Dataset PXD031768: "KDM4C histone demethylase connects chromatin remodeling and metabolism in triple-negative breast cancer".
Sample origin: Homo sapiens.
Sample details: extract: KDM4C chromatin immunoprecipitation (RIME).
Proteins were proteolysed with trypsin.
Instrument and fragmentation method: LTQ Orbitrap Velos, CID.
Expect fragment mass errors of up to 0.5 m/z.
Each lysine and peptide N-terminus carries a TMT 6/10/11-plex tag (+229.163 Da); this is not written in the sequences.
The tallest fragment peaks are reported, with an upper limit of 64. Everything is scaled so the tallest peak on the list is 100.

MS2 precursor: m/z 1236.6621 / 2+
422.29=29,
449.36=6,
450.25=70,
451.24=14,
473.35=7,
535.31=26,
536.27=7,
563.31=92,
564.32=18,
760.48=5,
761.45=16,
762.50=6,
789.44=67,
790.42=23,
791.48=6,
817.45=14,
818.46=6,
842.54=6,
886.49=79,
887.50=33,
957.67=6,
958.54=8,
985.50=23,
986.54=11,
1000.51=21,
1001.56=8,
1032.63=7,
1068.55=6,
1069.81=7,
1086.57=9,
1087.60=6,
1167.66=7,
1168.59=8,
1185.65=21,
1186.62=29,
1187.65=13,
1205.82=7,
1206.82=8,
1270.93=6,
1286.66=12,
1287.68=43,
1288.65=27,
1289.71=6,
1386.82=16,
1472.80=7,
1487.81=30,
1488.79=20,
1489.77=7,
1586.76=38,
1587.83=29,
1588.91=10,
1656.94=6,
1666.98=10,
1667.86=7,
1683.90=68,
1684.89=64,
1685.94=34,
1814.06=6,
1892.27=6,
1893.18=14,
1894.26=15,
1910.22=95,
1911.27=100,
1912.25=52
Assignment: GYLPEPVTVTWNS(-18.01)GTLTNGVR
Estimated probability: 85%
Competing matches: other (15%)
Mods: dehydration on S13
Chemical formula: C109[13C]4H175N28[15N]O33
Intensity explained: 81%
Cleavages seen: 12 of 20
Order taken from the database: G1-Y2, P4-E5, N12-S13, L16-R21
Annotation: 1911.27 y18+i, 1910.22 y18, 563.31 b3, 886.49 y9 or b6, 450.25 b2, 1683.90 y16, 789.44 b5, 1684.89 y16+i, 1287.68 y12, 1586.76 y15, 1487.81 y14, 1587.83 y15+i, 422.29 a2, 1186.62 y11, 1288.65 y12+i, 535.31 a3, 985.50 b7, 790.42 b5+i, 1185.65 b9, 1000.51 y10, 1488.79 y14+i, 564.32 b3+i, 761.45 a5, 1386.82 y13, 817.45 y8, 451.24 b2+i, 1187.65 y11+i, 1286.66 b10, 986.54 b7+i, 1086.57 b8, 1168.59 y11-H2O, 1001.56 y10+i, 1472.80 b11, 1167.66 b9-H2O, 957.67 a7, 842.54 y16²⁺, 1087.60 b8+i, 1068.55 b8-H2O, 818.46 y8+i, 1814.06 b15, 760.48 y7